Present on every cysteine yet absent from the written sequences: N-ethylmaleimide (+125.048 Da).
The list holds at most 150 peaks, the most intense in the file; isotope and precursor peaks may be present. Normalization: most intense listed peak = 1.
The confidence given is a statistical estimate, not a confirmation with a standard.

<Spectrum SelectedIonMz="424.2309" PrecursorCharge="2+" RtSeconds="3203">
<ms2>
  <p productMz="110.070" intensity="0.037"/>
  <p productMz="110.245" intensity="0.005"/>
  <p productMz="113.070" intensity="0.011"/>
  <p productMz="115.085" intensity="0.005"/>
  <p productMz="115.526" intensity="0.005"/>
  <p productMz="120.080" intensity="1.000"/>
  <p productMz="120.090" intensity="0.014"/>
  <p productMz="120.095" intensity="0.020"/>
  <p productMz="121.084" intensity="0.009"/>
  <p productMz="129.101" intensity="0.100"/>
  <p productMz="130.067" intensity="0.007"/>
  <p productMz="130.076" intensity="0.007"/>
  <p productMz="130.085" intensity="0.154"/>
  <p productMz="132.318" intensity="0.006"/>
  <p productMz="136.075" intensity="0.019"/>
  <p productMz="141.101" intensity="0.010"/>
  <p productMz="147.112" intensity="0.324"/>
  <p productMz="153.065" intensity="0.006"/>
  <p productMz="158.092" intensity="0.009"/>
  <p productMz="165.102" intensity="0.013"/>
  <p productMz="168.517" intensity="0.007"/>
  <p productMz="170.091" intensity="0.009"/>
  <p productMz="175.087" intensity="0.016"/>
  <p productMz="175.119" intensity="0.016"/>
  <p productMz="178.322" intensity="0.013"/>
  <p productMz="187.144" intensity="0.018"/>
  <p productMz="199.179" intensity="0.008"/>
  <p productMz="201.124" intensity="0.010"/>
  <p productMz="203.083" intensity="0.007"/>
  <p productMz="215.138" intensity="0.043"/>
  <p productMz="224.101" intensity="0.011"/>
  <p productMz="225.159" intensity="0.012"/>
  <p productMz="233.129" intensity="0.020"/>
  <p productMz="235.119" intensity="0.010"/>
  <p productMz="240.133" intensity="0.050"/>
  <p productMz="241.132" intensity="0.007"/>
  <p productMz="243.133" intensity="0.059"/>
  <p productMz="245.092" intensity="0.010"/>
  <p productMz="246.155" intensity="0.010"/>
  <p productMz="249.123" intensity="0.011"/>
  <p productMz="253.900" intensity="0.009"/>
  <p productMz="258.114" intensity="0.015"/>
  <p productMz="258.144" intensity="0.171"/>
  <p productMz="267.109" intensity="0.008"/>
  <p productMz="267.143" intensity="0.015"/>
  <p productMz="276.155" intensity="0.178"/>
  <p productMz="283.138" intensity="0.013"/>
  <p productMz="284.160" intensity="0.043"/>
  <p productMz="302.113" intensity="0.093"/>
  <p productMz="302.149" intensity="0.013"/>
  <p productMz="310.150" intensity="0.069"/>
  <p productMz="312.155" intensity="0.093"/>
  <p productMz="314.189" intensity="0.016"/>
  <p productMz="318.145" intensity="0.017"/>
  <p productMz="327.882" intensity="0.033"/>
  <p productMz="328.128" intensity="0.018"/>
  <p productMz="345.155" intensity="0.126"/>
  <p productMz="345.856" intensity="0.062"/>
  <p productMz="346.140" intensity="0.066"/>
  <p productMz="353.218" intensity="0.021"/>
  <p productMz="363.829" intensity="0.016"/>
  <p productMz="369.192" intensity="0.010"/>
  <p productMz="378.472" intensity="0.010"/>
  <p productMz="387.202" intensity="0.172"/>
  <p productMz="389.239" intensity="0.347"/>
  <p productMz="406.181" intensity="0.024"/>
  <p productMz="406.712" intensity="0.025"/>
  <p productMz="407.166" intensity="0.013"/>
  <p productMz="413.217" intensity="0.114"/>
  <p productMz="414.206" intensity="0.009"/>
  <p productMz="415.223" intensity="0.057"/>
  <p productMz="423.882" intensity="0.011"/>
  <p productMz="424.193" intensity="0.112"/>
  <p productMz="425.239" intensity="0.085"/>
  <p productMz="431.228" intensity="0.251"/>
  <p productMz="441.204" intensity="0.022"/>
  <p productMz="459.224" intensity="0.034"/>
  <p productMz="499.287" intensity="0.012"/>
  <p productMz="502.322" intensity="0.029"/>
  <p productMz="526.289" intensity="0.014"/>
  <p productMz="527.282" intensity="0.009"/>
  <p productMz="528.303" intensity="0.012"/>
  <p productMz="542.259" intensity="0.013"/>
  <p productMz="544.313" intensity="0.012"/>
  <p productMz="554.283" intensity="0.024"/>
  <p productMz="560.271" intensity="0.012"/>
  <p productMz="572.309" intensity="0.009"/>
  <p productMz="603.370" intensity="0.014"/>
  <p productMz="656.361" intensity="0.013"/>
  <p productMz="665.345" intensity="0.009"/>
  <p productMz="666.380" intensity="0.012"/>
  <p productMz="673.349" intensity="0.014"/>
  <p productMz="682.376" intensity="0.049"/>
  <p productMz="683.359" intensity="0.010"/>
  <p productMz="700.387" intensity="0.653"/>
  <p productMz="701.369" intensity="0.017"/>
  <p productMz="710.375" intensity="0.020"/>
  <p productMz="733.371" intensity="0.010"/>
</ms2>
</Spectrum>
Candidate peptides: {"FD[-18.0106]TLIEK": "low, 45%", "FD[-18.0106]TLLEK": "low, 45%"}
Identified fragments (top candidate): 147.112 [y1]; 276.155 [y2]; 389.239 [y3]; 502.322 [y4]; 603.370 [y5]; 700.387 [y6]; 245.092 [b2]; 346.140 [b3]; 459.224 [b4]; 572.309 [b5]; 129.101 [y1-18]; 130.085 [y1-17]; 258.144 [y2-18]; 682.376 [y6-18]; 683.359 [y6-17]; 328.128 [b3-18]; 318.145 [a3]; 431.228 [a4]; 544.313 [a5]; 415.223 [precursor-18(2+)]; 187.144 [int TL-28]; 215.138 [int TL]; 243.133 [int IE]; 312.155 [int D[-18.0106]TL]; 425.239 [int D[-18.0106]TLI]; 120.080 [immonium F]; 121.084 [immonium F M+1]

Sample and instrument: Species listed for the study: Yarrowia lipolytica and Rhodotorula toruloides. Conditions of this sample: strain: IFO0880; material: cells; method: label-free data-dependent acquisition, Orbitrap Fusion Lumos. The proteins underwent trypsin digestion. For these spectra the fragmentation method was HCD.